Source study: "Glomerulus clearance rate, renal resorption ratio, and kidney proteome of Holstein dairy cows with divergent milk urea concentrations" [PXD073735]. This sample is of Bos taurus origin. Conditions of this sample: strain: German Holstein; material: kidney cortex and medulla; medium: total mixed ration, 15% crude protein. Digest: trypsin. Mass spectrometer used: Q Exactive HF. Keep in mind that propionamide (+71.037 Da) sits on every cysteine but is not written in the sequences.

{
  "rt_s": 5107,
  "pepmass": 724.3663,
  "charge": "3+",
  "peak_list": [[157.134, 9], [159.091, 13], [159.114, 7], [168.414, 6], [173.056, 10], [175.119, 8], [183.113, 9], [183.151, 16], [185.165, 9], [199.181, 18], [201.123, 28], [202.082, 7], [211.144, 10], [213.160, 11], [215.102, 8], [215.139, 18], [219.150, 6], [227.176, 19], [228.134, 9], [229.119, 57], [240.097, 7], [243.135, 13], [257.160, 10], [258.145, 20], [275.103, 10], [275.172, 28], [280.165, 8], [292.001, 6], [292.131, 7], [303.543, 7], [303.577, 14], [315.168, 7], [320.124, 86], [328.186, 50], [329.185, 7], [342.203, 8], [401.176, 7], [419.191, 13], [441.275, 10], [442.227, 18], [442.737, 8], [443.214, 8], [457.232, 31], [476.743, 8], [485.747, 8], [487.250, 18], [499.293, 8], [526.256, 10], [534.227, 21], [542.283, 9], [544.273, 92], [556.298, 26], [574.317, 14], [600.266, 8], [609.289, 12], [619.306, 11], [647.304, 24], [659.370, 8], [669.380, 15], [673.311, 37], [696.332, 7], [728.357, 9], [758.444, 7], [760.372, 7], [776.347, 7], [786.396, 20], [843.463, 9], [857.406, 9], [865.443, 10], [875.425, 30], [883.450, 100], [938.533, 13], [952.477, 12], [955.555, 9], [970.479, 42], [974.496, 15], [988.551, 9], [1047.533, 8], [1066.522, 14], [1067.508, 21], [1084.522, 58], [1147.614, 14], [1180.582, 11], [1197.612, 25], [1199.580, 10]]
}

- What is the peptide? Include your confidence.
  {"DGFVDIVEVLNSPLEGPDQK": 0.99}

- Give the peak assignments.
  b2 173.056 | internal-PL-28 183.151 | internal-IV-28 185.165 | internal-DI-28 201.123 | internal-NS 202.082 | internal-PL 211.144 | internal-IV 213.160 | internal-VD 215.102 | internal-LE-28 215.139 | internal-LN 228.134 | internal-DI 229.119 | internal-LE 243.135 | y2-18 257.160 | y2-17 258.145 | y2 275.172 | a3 292.131 | internal-LNS 315.168 | b3 320.124 | internal-VDI 328.186 | internal-IVE 342.203 | b4-18 401.176 | b4 419.191 | y8^2 442.227 | internal-DIVE 457.232 | y9-18^2 476.743 | y9^2 485.747 | y4 487.250 | y5-18 526.256 | b5 534.227 | y5 544.273 | internal-PLEGPD 609.289 | a6 619.306 | b6 647.304 | y6 673.311 | b7-18 728.357 | y7 786.396 | b8-18 857.406 | y8-18 865.443 | b8 875.425 | y8 883.450 | y9-18 952.477 | y9 970.479 | b9 974.496 | y10-18 1066.522 | y10-17 1067.508 | y10 1084.522 | y11-17 1180.582 | y11 1197.612

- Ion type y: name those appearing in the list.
  y2, y4, y5, y6, y7, y8, y9, y10 and y11.